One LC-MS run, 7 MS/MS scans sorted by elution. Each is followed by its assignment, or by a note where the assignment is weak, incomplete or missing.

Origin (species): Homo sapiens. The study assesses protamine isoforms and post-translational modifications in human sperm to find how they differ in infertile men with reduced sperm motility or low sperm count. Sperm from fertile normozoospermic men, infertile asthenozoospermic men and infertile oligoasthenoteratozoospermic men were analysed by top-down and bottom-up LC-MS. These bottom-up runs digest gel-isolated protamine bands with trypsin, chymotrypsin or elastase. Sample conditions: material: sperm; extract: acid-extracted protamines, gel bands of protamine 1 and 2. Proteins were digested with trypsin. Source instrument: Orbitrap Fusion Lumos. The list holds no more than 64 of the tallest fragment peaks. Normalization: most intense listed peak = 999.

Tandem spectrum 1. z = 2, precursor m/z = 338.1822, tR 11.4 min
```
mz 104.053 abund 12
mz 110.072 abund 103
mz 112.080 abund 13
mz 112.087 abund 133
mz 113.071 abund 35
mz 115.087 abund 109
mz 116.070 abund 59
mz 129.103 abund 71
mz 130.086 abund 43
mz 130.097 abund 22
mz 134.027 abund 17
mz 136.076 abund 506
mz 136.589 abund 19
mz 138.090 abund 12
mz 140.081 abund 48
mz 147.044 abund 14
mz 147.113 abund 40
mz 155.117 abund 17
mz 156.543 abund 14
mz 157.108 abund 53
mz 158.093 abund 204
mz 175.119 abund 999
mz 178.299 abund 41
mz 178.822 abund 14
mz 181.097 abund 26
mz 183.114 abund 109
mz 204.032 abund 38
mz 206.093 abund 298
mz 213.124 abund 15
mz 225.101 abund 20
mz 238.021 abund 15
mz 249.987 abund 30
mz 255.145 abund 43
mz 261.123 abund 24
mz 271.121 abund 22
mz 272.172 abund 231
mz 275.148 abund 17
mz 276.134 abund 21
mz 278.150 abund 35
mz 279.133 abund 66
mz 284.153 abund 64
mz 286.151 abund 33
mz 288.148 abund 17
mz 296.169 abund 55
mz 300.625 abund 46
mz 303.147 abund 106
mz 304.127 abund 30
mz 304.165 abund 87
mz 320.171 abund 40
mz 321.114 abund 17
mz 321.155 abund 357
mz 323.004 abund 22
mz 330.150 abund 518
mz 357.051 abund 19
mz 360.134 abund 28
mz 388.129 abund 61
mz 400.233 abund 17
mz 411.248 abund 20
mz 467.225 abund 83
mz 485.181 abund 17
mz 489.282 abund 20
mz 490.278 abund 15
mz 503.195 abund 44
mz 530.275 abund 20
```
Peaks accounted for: imm(R-NH3) at 112.087, y1-H2O at 157.108, y1-NH3 at 158.093, y1 at 175.119, y2-NH3 at 255.145, y2 at 272.172, b3 at 276.134, y4 at 400.233, y5-NH3 at 530.275
Possible identities:
1. AGFAGPR (prob. 0.55)

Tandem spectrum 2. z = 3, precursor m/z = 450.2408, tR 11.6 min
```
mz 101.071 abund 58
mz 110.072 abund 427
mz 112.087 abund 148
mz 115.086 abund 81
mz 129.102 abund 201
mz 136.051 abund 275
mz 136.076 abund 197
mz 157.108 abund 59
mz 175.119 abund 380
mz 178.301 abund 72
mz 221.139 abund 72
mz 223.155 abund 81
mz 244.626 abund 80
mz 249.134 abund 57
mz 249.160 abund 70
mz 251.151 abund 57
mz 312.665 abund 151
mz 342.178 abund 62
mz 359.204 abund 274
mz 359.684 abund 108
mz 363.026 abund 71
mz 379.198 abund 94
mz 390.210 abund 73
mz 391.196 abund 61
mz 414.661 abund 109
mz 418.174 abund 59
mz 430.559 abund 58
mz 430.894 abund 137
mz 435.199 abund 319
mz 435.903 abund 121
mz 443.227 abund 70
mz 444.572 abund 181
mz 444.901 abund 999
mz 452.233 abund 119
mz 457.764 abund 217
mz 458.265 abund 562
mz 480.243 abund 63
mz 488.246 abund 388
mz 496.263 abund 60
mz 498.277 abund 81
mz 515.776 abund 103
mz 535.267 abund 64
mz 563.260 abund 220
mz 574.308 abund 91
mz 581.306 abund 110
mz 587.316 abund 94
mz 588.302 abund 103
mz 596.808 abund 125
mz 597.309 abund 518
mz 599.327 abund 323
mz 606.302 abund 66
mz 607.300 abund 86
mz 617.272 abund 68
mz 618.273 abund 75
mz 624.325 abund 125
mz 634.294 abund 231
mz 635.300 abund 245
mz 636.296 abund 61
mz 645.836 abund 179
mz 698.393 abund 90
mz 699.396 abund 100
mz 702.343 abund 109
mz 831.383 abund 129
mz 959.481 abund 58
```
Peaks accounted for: imm(Q) at 101.071, imm(R-NH3) at 112.087, imm(Y) at 136.076, y1-H2O at 157.108, y1 at 175.119, y3-NH3 at 342.178, y3 at 359.204, b3-NH3 at 418.174, b3 at 435.199, y8^2 at 457.764, y4-NH3 at 498.277, a4 at 535.267, b4 at 563.260, y10^2 at 596.808, y5-NH3 at 599.327, a5 at 606.302, b5-NH3 at 617.272, b5 at 634.294, y6-NH3 at 698.393
Possible identities:
1. RYDQAVTRPSR (prob. 0.99)
Chemical formula: C56H93N21O18; Calculated monoisotopic mass: 1347.7007 Da; Protein match: IQ domain-containing protein N (IQCN, Q9H0B3)

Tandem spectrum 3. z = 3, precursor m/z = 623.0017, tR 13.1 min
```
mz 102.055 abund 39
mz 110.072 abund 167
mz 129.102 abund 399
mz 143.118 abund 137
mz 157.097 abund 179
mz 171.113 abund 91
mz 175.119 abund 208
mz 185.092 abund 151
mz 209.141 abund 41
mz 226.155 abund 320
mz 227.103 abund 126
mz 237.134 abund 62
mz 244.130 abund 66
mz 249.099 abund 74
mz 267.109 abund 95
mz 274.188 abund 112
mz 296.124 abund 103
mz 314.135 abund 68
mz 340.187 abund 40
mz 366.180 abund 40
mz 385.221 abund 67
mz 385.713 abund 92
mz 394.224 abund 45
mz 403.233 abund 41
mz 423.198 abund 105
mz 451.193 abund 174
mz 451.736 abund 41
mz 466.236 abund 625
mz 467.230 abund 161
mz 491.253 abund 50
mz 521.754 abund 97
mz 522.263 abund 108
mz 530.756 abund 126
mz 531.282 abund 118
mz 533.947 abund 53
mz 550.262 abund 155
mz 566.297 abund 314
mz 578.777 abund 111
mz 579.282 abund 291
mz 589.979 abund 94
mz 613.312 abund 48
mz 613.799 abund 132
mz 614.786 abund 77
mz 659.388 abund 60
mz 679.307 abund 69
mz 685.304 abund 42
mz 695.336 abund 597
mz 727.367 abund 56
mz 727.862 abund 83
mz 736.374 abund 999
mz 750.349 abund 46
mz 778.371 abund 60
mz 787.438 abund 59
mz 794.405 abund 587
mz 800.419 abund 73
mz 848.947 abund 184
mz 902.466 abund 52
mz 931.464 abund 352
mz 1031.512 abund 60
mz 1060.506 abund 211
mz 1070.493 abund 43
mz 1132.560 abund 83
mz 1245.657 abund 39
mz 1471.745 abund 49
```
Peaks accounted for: imm(E) at 102.055, a2 at 143.118, b2 at 171.113, y1 at 175.119, y2 at 274.188, PEL internal at 340.187, y3-H2O at 385.221, y6-NH3^2 at 385.713, y6^2 at 394.224, y3 at 403.233, y7^2 at 451.736, y4 at 531.282, y13^3 at 533.947, y14^3 at 566.297, y15^3 at 589.979, y5 at 659.388, PELTED internal at 685.304, y12-H2O^2 at 727.367, y12-NH3^2 at 727.862, y12^2 at 736.374, y6 at 787.438, y13^2 at 800.419, y14^2 at 848.947, y7 at 902.466, y8 at 1031.512, y9 at 1132.560, y10 at 1245.657, y12 at 1471.745
Possible identities:
1. VAPKPELTEDQKQEVR (prob. 0.99)
Chemical formula: C80H135N23O28; Calculated monoisotopic mass: 1865.9847 Da; Protein match: Centrin-1 (CETN1, Q12798)

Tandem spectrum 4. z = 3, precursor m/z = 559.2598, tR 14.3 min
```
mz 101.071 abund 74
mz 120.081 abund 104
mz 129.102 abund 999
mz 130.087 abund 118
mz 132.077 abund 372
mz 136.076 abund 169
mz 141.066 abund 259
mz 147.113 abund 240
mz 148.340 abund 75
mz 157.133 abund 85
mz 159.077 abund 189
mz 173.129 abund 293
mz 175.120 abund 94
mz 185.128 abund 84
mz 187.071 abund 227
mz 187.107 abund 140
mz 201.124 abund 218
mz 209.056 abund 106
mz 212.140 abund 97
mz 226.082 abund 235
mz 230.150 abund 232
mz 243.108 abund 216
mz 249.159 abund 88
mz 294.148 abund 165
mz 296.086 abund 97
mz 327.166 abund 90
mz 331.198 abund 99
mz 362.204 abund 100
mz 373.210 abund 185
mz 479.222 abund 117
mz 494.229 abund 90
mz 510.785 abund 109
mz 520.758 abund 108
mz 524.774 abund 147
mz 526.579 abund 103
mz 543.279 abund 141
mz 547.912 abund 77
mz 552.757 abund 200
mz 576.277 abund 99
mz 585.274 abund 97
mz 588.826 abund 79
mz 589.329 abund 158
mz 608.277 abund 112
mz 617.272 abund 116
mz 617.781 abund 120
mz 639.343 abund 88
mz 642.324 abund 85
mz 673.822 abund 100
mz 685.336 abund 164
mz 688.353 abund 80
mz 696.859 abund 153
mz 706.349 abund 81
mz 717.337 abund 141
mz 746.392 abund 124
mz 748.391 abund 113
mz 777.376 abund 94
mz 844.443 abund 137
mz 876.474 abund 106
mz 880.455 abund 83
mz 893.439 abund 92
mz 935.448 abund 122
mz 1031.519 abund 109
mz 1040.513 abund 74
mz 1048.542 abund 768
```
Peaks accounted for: imm(Q) at 101.071, imm(F) at 120.081, y1-H2O at 129.102, y1-NH3 at 130.087, y1 at 147.113, b2-NH3 at 226.082, y2-CH4SO at 230.150, b2 at 243.108, y2 at 294.148, y8^2 at 479.222, y4 at 494.229, y9-CH4SO^2 at 520.758, y9^2 at 552.757, y10-H2O^2 at 608.277, y10^2 at 617.272, y11^2 at 673.822, y12-CH4SO^2 at 685.336, y12^2 at 717.337, y8-CH4SO at 893.439, y9-CH4SO at 1040.513
Possible identities:
1. NQSLEFSTM[Oxidation]KAEM[Oxidation]K (prob. 0.99)
Chemical formula: C69H114N18O26S2; Calculated monoisotopic mass: 1674.7593 Da; Protein match: A-kinase anchor protein 4 (AKAP4, Q5JQC9)

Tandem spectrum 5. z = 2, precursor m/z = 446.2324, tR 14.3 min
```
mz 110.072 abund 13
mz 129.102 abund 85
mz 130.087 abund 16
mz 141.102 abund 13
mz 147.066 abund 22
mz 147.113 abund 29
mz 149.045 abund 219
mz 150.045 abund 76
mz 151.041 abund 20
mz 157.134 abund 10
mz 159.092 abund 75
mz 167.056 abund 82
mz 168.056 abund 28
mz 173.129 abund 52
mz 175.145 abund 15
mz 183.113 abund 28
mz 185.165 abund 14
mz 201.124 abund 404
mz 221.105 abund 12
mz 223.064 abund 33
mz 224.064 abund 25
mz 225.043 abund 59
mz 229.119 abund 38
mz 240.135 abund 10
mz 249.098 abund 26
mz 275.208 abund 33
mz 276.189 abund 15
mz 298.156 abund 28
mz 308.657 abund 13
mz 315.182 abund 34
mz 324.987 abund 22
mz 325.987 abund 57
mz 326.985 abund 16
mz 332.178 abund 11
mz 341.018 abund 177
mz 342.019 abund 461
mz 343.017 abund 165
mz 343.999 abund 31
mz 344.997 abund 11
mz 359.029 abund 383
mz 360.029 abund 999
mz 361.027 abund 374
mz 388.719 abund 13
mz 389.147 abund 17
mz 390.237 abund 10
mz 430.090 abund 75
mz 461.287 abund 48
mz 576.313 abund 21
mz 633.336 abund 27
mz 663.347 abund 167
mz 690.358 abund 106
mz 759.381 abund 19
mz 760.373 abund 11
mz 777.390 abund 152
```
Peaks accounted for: y1-H2O at 129.102, y1-NH3 at 130.087, y1 at 147.113, imm(W) at 159.092, a2 at 201.124, b2 at 229.119, y2 at 275.208, y5^2 at 332.178, y6^2 at 388.719, y3 at 461.287, y4 at 576.313, y5 at 663.347
Possible identities:
1. DLSDWKK (prob. 0.99)
Chemical formula: C40H62N10O13; Calculated monoisotopic mass: 890.4498 Da; Protein match: Lysozyme-like protein 2 (LYZL2, Q7Z4W2)

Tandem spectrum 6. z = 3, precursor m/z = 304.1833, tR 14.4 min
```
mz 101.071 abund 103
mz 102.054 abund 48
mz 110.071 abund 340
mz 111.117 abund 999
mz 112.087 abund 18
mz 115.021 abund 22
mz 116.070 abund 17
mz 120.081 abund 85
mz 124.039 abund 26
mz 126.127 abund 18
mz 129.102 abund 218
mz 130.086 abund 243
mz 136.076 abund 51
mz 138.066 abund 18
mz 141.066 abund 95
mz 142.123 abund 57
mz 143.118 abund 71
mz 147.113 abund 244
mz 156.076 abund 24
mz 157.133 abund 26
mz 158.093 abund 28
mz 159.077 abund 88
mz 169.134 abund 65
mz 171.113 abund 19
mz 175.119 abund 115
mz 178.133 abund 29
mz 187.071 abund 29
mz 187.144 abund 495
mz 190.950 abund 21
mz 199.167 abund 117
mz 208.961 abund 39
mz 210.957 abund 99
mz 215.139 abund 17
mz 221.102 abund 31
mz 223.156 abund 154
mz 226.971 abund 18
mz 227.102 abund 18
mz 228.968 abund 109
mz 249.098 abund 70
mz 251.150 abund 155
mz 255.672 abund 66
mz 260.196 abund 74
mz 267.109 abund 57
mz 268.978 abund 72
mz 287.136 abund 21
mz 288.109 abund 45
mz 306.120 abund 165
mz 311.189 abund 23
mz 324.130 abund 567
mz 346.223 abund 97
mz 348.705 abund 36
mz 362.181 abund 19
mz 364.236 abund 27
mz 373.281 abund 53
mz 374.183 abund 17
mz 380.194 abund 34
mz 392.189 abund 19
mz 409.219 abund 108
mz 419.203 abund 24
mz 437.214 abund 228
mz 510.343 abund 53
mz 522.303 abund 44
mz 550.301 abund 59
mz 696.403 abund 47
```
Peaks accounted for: imm(E) at 102.054, imm(H) at 110.071, y1-H2O at 129.102, y1-NH3 at 130.086, y1 at 147.113, y3^2 at 187.144, b2 at 215.139, y4^2 at 255.672, y2 at 260.196, GEH-H2O internal at 306.120, y5-H2O^2 at 311.189, GEH internal at 324.130, y6^2 at 348.705, EHI-H2O internal at 362.181, HII internal at 364.236, y3 at 373.281, EHI internal at 380.194, LGEH internal at 437.214, y4 at 510.343, y6 at 696.403
Possible identities:
1. TLGEHIIK (prob. 0.99)
Chemical formula: C41H71N11O12; Calculated monoisotopic mass: 909.5284 Da; Protein match: A-kinase anchor protein 3 (AKAP3, O75969)

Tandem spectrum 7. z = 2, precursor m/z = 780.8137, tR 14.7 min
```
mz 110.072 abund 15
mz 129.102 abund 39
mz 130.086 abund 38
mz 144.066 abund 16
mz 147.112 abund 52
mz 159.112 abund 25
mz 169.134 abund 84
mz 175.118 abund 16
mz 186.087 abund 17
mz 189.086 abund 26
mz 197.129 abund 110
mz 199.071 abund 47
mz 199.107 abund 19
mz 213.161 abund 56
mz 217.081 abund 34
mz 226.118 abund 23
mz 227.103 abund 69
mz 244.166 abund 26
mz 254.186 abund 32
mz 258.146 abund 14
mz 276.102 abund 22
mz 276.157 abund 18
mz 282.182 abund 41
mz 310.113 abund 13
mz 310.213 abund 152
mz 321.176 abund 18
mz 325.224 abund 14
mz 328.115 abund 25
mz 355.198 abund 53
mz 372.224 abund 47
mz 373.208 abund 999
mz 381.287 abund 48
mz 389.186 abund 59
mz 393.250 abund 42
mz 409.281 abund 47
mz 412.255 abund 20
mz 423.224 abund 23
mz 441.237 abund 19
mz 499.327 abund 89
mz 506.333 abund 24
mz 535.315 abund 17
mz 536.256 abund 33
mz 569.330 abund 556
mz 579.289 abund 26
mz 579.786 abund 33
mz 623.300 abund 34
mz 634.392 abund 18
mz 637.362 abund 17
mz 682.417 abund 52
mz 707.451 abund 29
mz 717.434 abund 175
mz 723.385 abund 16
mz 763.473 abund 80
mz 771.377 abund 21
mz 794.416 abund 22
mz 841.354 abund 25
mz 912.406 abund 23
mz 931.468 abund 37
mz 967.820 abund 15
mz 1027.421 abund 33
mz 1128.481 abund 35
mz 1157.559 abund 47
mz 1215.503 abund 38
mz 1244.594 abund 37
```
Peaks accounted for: y1-H2O at 129.102, y1-NH3 at 130.086, y1 at 147.112, a2 at 189.086, b2-H2O at 199.071, b2 at 217.081, y3 at 321.176, b3-H2O at 328.115, y7 at 841.354, y8 at 912.406, y9 at 1027.421, y10 at 1128.481, y11 at 1215.503
Possible identities:
1. DTESTDAEFDESSK (prob. 0.90)
Chemical formula: C62H93N15O32; Calculated monoisotopic mass: 1559.6111 Da; Protein match: Cylicin-1 (CYLC1, P35663)